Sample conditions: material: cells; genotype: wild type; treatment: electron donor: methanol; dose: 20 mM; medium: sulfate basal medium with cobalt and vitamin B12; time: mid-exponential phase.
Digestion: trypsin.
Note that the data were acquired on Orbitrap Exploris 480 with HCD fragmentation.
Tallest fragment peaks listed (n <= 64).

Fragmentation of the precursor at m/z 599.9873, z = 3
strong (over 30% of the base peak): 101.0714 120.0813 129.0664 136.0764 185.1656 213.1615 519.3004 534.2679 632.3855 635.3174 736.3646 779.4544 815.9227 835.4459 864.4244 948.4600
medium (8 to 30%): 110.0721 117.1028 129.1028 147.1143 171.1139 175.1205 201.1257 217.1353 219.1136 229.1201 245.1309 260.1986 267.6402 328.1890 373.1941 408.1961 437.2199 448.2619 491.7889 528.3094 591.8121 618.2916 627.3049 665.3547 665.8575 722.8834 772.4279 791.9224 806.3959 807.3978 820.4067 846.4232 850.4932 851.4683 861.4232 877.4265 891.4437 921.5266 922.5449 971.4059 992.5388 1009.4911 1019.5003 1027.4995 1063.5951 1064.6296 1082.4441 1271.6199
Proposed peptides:
- GASGPVHEAAAAFLAGMLK (0.99)
Modifications: none; Monoisotopic mass: 1796.9243 Da; Precursor mass error: +8.7 ppm; Share of listed intensity explained: 39%; Backbone bonds with an ion: 13 of 18; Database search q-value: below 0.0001; Protein: Dinitrogenase iron-molybdenum cofactor biosynthesis protein (C3Y92_01005, A0A4P6HFG0); Location: 87-105; Stretches of unproven order: G1-A2, G4-V6, H7-E8, G16-M17
Fragment annotation: a2 at 101.0714; Imm-H at 110.0721; Imm-F at 120.0813; b2 at 129.0664; y1-H2O at 129.1028; y1 at 147.1143; y2 at 260.1986; int LAGM at 373.1941; y4 at 448.2619; y5 at 519.3004; y6 at 632.3855; y13^2 at 665.3547; y13^2 13C at 665.8575; y7 at 779.4544; y16^2 at 791.9224; b9 at 806.3959; y17^2 at 835.4459; y8 at 850.4932; b10 at 877.4265; y9 at 921.5266; b11 at 948.4600; b12 at 1019.5003; y11 at 1063.5951
Likely also present: VIDLSPFYGATTPFDR, charge 3, m/z 600.31; its peaks: y1 at 175.1205; b2 at 213.1615; b3 at 328.1890; y3 at 437.2199; b5 at 528.3094; y4 at 534.2679; y5 at 635.3174; y6 at 736.3646; b7 at 772.4279; y8 at 864.4244; y11 at 1271.6199